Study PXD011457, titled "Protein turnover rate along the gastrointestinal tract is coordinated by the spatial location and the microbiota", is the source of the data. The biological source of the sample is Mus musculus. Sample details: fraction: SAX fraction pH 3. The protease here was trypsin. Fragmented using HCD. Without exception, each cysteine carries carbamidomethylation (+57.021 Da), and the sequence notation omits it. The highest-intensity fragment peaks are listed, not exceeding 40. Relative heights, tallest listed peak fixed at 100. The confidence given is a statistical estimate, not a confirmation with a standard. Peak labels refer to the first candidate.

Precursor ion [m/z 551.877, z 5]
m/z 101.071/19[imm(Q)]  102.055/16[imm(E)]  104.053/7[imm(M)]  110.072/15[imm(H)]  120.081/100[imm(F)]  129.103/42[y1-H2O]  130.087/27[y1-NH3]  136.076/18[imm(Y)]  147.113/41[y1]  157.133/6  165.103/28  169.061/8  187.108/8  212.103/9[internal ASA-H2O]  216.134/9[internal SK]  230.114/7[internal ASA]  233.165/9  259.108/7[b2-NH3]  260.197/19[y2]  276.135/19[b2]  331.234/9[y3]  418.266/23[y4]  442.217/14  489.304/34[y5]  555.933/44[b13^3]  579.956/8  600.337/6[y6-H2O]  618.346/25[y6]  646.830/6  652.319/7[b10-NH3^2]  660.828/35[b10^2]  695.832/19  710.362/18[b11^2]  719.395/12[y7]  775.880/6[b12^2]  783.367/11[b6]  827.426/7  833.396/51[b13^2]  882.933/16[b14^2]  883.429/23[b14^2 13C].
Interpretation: FQSKYEPRFHVMDVQGSTEASAIK (confidence 99%)
Modifications: none; Chemical formula: C122H187N33O38S; Monoisotopic mass: 2754.3435 Da; Explained intensity: 86%; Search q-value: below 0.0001; From protein: Protein disulfide-isomerase A4 (Pdia4, P08003); Position in protein: 356-379